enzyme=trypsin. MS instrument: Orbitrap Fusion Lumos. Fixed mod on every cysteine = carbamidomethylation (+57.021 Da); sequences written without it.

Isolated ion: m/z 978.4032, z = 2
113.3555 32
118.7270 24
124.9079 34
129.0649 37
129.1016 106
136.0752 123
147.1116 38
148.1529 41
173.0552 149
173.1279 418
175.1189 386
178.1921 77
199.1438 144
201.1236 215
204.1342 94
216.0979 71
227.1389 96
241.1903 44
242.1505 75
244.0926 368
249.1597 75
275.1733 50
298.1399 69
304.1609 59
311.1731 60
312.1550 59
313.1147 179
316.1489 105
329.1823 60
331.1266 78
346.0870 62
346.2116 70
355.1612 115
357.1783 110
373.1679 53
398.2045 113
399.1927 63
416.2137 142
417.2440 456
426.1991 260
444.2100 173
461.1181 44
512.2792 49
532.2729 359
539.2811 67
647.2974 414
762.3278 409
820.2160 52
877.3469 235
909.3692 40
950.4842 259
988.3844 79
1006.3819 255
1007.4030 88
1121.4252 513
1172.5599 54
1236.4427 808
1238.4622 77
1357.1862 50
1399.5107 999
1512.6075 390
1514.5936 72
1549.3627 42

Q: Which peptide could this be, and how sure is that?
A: SLDGALYDDEDDDDIER
Posterior probability: 99%

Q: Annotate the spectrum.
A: 1399.5107 (y11); 1236.4427 (y10); 1121.4252 (y9); 417.2440 (y3); 173.1279 (a2); 647.2974 (y5); 762.3278 (y6); 1512.6075 (y12); 175.1189 (y1); 244.0926 (DGA internal); 532.2729 (y4); 426.1991 (b5-H2O); 1006.3819 (y8); 877.3469 (y7); 201.1236 (b2); 444.2100 (b5); 173.0552 (DG internal); 416.2137 (a5); 136.0752 (Imm-Y); 355.1612 (b4-H2O); 357.1783 (LDGA internal); 316.1489 (b3); 988.3844 (y8-H2O); 242.1505 (GAL internal); 298.1399 (b3-H2O); 539.2811 (b6-H2O); 346.0870 (DDD internal); 304.1609 (y2); 373.1679 (b4); 129.0649 (GA internal)